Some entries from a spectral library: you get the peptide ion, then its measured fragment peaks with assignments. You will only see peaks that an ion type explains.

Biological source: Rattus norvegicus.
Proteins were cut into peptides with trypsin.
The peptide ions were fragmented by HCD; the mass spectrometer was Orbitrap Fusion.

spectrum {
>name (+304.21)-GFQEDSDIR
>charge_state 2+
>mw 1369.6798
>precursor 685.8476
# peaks
158.092/3 = y1-NH3+
175.119/18 = y1+
203.066/1 = DS internal
271.176/7 = y2-NH3+
276.134/2 = FQ internal
288.203/100 = y2+
305.214/6 = tag ion
318.093/1 = DSD internal
362.236/5 = b1+
386.203/2 = y3-NH3+
403.230/1 = y3+
447.135/1 = EDSD internal
472.251/1 = y4-H2O+
481.310/1 = a2+
490.262/13 = y4+
509.304/5 = b2+
605.289/3 = y5+
609.367/1 = a3+
637.362/6 = b3+
676.841/1 = p-H2O++
734.329/1 = y6+
766.405/2 = b4+
881.432/6 = b5+
1083.491/12 = b7+
}
Estimated probability: 0.99